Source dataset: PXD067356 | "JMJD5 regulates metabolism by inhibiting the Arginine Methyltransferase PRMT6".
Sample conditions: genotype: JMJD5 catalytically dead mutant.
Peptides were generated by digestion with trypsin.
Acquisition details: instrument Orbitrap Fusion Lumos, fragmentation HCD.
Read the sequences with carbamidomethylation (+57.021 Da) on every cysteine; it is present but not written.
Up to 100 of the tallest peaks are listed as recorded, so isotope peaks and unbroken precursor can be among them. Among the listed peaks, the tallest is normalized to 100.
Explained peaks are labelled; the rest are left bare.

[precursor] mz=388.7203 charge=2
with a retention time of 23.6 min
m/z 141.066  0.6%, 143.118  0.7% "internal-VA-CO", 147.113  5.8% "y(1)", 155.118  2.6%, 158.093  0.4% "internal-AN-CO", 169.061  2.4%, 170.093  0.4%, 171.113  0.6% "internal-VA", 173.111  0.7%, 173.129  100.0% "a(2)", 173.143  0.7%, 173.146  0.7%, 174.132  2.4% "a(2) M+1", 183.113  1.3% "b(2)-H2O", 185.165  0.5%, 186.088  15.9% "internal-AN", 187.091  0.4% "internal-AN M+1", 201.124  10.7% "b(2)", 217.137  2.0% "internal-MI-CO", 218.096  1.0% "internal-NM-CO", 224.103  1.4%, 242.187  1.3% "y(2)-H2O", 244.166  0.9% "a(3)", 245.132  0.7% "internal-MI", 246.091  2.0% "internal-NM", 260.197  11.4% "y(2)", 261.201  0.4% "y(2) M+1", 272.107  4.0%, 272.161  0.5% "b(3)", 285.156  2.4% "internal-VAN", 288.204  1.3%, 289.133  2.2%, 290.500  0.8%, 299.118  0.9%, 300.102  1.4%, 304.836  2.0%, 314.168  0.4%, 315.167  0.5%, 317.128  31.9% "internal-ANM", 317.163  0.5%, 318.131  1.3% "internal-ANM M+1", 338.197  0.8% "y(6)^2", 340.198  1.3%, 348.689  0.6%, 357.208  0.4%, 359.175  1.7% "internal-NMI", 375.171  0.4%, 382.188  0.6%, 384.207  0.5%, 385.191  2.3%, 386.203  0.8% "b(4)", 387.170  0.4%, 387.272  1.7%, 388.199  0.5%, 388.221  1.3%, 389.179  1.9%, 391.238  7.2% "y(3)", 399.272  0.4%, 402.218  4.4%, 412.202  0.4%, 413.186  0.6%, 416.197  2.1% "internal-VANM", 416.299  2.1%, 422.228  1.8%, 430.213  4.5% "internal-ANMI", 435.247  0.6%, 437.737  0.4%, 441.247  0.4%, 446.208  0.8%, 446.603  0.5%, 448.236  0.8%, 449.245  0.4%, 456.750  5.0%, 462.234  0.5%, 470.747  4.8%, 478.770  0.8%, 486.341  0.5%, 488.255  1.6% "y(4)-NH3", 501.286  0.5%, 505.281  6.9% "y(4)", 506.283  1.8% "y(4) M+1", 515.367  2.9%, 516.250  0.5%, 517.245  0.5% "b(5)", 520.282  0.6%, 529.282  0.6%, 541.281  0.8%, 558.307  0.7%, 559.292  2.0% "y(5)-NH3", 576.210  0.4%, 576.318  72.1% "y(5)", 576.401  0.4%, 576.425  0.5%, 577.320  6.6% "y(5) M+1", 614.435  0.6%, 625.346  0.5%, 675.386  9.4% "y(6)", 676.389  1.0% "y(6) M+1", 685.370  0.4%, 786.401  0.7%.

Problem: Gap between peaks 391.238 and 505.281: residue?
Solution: Subtraction gives 114.043, which matches the residue mass of asparagine (N) (114.043).

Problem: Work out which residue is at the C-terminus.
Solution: Lysine, K.

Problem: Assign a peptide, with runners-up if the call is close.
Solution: TVANMIK (prob. 0.99)